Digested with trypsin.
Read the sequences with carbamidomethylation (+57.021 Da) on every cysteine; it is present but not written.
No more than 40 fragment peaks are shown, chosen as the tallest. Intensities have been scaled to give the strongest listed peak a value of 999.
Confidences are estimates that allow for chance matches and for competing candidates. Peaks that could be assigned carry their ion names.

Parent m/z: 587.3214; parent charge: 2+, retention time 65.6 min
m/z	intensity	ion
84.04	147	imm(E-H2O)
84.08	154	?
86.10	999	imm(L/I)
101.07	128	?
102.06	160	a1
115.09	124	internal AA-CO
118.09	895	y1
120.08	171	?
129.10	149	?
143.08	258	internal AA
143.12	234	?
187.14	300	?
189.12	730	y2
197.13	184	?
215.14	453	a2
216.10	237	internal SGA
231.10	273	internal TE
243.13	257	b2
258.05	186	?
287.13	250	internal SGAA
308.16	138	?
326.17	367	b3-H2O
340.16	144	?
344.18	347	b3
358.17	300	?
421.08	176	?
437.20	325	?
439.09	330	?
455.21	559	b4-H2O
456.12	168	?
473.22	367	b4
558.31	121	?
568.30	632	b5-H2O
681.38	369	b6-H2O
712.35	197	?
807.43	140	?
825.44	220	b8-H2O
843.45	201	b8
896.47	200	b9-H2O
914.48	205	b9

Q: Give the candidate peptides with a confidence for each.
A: {"ELTEIISGAAAV": 0.99}

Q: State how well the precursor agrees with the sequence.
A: The deviation from the calculated m/z of 587.3217 is -0.5 ppm.

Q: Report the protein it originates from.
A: F-ATPase gamma subunit (G4LVB6), residues 281 to 292.